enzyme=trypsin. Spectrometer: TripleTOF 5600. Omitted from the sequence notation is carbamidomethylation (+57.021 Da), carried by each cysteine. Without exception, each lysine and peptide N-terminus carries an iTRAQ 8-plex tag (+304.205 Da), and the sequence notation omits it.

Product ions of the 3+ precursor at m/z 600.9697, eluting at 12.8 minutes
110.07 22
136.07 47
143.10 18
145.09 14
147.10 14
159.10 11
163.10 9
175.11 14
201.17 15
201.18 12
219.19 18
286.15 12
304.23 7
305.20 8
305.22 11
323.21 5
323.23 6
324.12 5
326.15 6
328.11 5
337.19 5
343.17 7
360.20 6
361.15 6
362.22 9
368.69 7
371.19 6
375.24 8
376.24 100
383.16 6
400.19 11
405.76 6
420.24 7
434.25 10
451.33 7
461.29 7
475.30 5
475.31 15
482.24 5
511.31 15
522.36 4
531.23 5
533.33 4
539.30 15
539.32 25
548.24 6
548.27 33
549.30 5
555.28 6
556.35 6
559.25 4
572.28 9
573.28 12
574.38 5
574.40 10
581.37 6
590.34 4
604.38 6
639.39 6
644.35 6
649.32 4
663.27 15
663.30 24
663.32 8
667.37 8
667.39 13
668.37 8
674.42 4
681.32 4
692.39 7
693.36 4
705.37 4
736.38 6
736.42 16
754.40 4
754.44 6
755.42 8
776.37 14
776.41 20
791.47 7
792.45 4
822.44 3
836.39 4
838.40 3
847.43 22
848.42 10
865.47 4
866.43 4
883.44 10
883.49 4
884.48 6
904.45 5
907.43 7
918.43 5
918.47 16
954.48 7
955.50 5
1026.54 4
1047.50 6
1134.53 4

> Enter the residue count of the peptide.
It has 13 residues.

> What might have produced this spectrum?
- AYQSEAAIDMNQR (secure)

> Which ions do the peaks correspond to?
663.30: y5; 776.37: y6; 918.43: y8; 1047.50: y9; 1134.53: y10; 376.24: b1; 539.32: b2; 667.37: b3; 754.40: b4; 883.44: b5; 954.48: b6; 286.15: y2-NH3; 400.19: y3-NH3; 531.23: y4-NH3; 559.25: y10-NH3^2+; 736.38: b4-H2O; 866.43: b5-NH3; 511.31: a2

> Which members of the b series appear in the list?
b1, b2, b3, b4, b5 and b6.